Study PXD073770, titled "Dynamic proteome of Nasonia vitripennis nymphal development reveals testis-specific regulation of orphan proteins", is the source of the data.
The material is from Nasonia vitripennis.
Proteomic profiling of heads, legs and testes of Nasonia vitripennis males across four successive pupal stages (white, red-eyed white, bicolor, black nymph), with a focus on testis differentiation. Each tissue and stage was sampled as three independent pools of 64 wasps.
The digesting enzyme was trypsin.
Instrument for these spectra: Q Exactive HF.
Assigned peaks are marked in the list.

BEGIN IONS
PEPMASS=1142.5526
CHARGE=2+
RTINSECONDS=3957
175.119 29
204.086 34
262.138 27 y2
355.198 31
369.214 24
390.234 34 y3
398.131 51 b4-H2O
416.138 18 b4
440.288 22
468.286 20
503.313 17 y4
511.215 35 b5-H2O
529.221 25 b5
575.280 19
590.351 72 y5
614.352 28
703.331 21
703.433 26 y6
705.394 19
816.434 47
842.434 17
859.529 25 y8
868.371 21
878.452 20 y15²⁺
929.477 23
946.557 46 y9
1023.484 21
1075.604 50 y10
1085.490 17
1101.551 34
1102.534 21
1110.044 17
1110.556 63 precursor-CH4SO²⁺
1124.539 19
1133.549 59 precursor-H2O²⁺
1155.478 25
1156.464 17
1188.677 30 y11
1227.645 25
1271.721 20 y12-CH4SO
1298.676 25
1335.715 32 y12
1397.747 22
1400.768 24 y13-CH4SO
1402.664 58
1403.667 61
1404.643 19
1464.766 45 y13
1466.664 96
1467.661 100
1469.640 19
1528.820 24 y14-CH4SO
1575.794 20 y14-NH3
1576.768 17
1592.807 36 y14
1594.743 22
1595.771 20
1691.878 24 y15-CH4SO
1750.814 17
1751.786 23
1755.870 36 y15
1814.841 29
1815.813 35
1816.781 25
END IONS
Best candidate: EGNDLYQEM(ox)IESGVISLKDK
Probability: 99%
Molecular formula: C97H158N24O37S
Calculated mass: 2283.0940 Da
Intensity explained: 43%
Cleavages seen: 14 of 19
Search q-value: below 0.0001
Residues whose order the peaks leave open: E1-D4, G13-V14, D19-K20